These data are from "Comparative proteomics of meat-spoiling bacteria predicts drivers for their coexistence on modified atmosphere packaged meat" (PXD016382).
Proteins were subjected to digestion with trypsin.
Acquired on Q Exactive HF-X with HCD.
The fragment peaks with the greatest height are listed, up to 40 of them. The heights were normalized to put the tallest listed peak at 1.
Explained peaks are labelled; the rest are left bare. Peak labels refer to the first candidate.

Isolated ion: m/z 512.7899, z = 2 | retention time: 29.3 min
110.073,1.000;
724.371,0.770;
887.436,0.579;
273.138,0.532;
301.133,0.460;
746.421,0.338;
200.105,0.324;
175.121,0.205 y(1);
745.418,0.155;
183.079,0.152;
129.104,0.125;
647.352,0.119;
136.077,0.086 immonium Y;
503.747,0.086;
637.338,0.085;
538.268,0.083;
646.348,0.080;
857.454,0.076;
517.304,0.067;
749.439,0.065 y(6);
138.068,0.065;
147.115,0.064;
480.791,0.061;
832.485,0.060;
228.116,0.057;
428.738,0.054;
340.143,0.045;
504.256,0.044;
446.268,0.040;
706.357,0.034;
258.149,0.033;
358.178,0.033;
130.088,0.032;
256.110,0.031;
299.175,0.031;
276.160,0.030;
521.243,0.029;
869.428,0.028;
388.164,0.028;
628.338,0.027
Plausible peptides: {"KM(+15.99)AYQVIR": 0.90}
Elemental formula: C45H77N13O12S; Share of listed intensity explained: 6%; Cleavages seen: 2 of 7; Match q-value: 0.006; Neutral mass: 1023.565 Da